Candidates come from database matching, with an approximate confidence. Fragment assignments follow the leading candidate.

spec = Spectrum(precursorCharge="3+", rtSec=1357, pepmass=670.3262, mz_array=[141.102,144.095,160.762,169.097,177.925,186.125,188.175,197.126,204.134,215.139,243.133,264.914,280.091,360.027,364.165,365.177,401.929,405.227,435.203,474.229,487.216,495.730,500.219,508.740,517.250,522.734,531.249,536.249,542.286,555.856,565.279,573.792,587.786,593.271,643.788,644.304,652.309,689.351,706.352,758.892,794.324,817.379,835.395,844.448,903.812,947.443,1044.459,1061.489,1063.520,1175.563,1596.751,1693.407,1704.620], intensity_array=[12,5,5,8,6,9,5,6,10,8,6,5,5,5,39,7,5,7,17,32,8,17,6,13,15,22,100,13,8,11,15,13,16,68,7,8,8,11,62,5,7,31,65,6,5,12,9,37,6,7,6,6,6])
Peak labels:
141.102 a2
169.097 b2
186.125 y2-H2O
197.126 internal-PV
204.134 y2
215.139 internal-IE-CO
243.133 internal-IE
364.165 y3
405.227 b4
435.203 y4
474.229 b9 2+
522.734 b10-NH3 2+
531.249 b10 2+
536.249 y5
542.286 b5
587.786 b11 2+
593.271 y6
643.788 b12-NH3 2+
652.309 b12 2+
689.351 b6
706.352 y7
817.379 y8-H2O
835.395 y8
947.443 b9
1044.459 b10-NH3
1061.489 b10
Top candidate: APVHHFSGNNIELGTAC(+57.02)GK
Estimated confidence: near certain
Also possible: none close
Theoretical neutral mass: 2007.9585 Da
Bonds covered: 13 of 18
Protein: Ribosomal protein eL8/eL30/eS12/Gadd45 domain-containing protein (ASPBRDRAFT_186548, A0A1L9U6N6)
Position in protein: 67-85
Taxon: Aspergillus brasiliensis
Precursor neutral mass: 2007.957 Da

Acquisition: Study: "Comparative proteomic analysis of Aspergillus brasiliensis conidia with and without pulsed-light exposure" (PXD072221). Sample source (organism): Aspergillus brasiliensis CBS 101740. Sample details: strain: CBS 101740; material: conidia; treatment: pulsed light; dose: 1.24 J/cm2. Digestion protease: trypsin. These spectra were measured on Q Exactive HF.